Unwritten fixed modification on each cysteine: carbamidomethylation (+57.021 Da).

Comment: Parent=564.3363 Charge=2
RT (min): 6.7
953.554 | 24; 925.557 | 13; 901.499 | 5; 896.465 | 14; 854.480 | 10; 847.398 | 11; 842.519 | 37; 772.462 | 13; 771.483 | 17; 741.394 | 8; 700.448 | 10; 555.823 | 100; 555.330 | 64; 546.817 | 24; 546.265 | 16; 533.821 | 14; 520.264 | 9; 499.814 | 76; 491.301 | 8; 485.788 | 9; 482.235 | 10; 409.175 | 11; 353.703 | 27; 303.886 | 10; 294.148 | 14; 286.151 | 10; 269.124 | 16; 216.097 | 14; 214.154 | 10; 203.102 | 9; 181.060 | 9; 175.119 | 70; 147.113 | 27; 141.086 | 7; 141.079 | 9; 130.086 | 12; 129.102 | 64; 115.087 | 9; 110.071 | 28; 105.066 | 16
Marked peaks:
mz,ion
175.119,y1
700.448,y6
771.483,y7
842.519,y8
499.814,y9²⁺
286.151,b2
741.394,b7
854.480,b8
953.554,b9
491.301,y9-NH3²⁺
269.124,b2-NH3
482.235,b5-NH3
925.557,a9
555.330,p-H2O²⁺
555.823,p-NH3²⁺
Candidates:
  ERAAANKLVR 99%
Formula: C47H86N18O14
Precursor error: +0.8 ppm
Matched intensity: 55%
Bond coverage: 7 of 9
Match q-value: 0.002
Organism: Homo sapiens
Neutral mass: 1126.658 Da
Order not fixed by the main ion series: A5-K7

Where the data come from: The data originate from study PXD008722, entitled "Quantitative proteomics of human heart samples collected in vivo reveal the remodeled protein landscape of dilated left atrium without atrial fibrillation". The sample material stems from Homo sapiens. Recorded for this sample: material: right atrium biopsy; clinical group: mitral valve regurgitation; fraction: 9. Protease for the digest: trypsin. Instrument and fragmentation method: Q Exactive, HCD.